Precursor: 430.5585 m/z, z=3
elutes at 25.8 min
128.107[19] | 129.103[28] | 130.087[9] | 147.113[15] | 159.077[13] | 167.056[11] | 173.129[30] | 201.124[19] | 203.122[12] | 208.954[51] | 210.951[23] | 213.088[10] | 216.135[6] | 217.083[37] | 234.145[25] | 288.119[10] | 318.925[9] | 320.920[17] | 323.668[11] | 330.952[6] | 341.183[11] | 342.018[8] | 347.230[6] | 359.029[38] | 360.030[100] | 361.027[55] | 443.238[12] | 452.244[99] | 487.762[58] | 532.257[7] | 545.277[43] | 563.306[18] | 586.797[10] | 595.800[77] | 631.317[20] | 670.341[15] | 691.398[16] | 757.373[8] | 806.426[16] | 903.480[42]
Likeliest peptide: VTDAPN(deam)KSEISK (secure)
Formula: C54H92N14O22 | Cleavages seen: 10 of 11 | Protein match: C-Jun-amino-terminal kinase-interacting protein 4 (SPAG9, O60271) | Position in protein: 304-315 | Taxon: Homo sapiens | Order not fixed by the main ion series: S8-E9
Labelled peaks:
128.107[19] [?] | 129.103[28] [y1-18] | 130.087[9] [y1-17] | 147.113[15] [y1] | 159.077[13] [?] | 167.056[11] [?] | 173.129[30] [a2] | 201.124[19] [b2] | 203.122[12] [?] | 208.954[51] [?] | 210.951[23] [?] | 213.088[10] [internal PN(deam)] | 216.135[6] [y2-18] | 217.083[37] [internal TD] | 234.145[25] [y2] | 288.119[10] [internal TDA] | 318.925[9] [?] | 320.920[17] [?] | 323.668[11] [?] | 330.952[6] [?] | 341.183[11] [internal PN(deam)K] | 342.018[8] [?] | 347.230[6] [y3] | 359.029[38] [?] | 360.030[100] [?] | 361.027[55] [?] | 443.238[12] [y8-18^2] | 452.244[99] [y8^2] | 487.762[58] [y9^2] | 532.257[7] [?] | 545.277[43] [y10^2] | 563.306[18] [y5] | 586.797[10] [y11-18^2] | 595.800[77] [y11^2] | 631.317[20] [?] | 670.341[15] [internal PN(deam)KSEI] | 691.398[16] [y6] | 757.373[8] [?] | 806.426[16] [y7] | 903.480[42] [y8]

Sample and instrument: Organism: Homo sapiens. Protease used: trypsin. Fragmentation | HCD.